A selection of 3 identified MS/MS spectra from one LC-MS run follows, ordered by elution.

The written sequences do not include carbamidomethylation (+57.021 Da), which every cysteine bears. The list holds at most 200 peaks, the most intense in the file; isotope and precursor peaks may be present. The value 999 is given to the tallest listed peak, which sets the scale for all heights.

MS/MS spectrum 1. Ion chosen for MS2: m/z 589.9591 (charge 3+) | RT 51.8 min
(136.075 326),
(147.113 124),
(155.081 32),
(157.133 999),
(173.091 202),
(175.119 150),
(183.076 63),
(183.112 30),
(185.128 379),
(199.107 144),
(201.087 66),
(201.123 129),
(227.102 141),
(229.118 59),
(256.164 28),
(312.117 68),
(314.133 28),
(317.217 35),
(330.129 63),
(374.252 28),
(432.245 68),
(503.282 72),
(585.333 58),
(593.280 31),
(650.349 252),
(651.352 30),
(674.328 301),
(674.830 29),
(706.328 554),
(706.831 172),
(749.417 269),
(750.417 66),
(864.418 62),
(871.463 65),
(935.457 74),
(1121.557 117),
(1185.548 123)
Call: AIATPESYADM(+15.99)LDRAK
Estimated confidence: very strong
Chemical formula: C75H122N20O27S
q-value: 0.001
Fragment annotation:
- 136.08: Imm-Y
- 147.11: y1+
- 155.08: int(AT-H2O)
- 157.13: a2+
- 173.09: int(AT)
- 185.13: b2+
- 199.11: int(TP)
- 201.12: y2-NH3+
- 227.10: int(PE)
- 229.12: int(LD)
- 256.16: b3+
- 314.13: int(PES)
- 374.25: y3+
- 585.33: y5-NH3+
- 593.28: y10++
- 674.33: y12-CH4SO++
- 674.83: y12-CH4SO++ M+1
- 706.33: y12++
- 706.83: y12++ M+1
- 864.42: y7+
- 871.46: y8-CH4SO+
- 935.46: y8+
- 1121.56: y10-CH4SO+
- 1185.55: y10+

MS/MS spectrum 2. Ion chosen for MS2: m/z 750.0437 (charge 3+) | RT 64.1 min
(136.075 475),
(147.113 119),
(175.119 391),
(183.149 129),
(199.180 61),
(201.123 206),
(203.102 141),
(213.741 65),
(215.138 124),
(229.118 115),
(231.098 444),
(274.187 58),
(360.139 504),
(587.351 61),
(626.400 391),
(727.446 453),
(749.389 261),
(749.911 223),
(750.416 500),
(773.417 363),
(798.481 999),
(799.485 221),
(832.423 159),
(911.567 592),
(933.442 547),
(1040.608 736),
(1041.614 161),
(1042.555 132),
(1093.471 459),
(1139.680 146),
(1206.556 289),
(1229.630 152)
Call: KVLDAGM(+15.99)TPILCCGEALEVR
Estimated confidence: strong
Chemical formula: C94H162N26O31S3
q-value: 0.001
Fragment annotation:
- 175.12: y1+
- 274.19: y2+
- 587.35: y5+
- 773.42: y7+
- 832.42: b8+
- 933.44: y8+
- 1042.56: b10+
- 1093.47: y9+
- 1206.56: y10+

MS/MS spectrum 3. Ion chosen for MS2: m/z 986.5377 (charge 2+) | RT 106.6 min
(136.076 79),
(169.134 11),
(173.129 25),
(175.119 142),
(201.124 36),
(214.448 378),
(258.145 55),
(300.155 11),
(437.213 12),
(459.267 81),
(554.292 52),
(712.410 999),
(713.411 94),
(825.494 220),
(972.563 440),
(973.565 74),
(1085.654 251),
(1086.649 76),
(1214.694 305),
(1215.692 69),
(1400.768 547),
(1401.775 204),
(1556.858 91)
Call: SLGASGVWELFIPGVGVGAR
Estimated confidence: very strong
Chemical formula: C91H142N24O25
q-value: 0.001
Fragment annotation:
- 173.13: a2+
- 175.12: y1+
- 201.12: b2+
- 258.15: b3+
- 459.27: y5+
- 554.29: b7-H2O+
- 712.41: y8+
- 713.41: y8+ M+1
- 825.49: y9+
- 972.56: y10+
- 973.57: y10+ M+1
- 1085.65: y11+
- 1086.65: y11+ M+1
- 1214.69: y12+
- 1215.69: y12+ M+1
- 1400.77: y13+
- 1401.78: y13+ M+1
- 1556.86: y15+

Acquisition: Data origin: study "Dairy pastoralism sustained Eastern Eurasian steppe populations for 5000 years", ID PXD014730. Ancient dental calculus from individuals at archaeological sites in the Eastern Eurasian steppe was analysed by shotgun proteomics to detect dietary milk proteins. The aim was to date the onset of ruminant and horse dairying across about 5000 years. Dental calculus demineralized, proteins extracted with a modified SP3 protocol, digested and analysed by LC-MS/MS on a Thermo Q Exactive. Conditions of this sample: organism: Homo sapiens (ancient); material: dental calculus; extract: demineralized, SP3 protein extraction. Peptides were generated by digestion with trypsin. Measured on Q Exactive.